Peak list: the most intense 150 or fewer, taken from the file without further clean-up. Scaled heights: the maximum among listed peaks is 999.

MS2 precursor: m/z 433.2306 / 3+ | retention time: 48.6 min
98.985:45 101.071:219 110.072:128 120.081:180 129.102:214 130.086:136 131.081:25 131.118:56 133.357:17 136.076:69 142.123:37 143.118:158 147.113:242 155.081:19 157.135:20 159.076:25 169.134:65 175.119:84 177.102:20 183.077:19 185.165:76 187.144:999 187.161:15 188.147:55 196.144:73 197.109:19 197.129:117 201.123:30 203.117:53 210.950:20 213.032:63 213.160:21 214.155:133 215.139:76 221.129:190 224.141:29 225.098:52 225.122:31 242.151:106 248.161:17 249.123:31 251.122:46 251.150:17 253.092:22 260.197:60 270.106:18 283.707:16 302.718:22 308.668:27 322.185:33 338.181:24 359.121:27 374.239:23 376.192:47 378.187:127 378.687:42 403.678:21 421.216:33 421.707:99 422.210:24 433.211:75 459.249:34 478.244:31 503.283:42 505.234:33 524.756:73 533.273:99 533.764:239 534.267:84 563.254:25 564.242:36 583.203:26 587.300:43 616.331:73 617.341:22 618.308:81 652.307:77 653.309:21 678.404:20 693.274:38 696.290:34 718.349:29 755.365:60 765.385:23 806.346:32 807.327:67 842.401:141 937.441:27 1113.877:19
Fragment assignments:
101.071,imm(Q)
110.072,imm(H)
129.102,y1-18
130.086,y1-17
147.113,y1
187.144,a2
188.147,a2+i
197.129,b2-18
201.123,internal LS
214.155,internal LQ-28
215.139,b2
225.098,internal SH
242.151,internal LQ
253.092,internal HD
260.197,y2
338.181,internal LSH
359.121,internal DEN
374.239,y3
378.187,y6(2+)
378.687,y6(2+)+i
421.707,y7(2+)
422.210,y7(2+)+i
478.244,y8(2+)
503.283,y4
533.273,y9-18(2+)
533.764,y9-17(2+)
534.267,y9-17(2+)+i
618.308,y5
755.365,y6
842.401,y7
Best hit: TLQLSHDENLK
Reliability: very strong, 99%
Next best: -
Elemental formula: C55H92N16O20; Precursor mass error: +2.0 ppm; Bond coverage: 9 of 10; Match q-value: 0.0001; Protein's organism: Caenorhabditis elegans; Observed mass: 1296.670 Da; Order taken from the database: T1-L2

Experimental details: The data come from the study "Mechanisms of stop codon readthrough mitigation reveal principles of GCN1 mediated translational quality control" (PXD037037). The study covers Caenorhabditis elegans and Homo sapiens. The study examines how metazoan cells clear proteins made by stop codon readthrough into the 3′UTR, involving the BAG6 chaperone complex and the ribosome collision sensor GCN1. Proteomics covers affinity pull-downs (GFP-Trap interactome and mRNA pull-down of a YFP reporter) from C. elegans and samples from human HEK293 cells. Proteins were cut into peptides with trypsin. These are HCD spectra acquired on Q Exactive HF.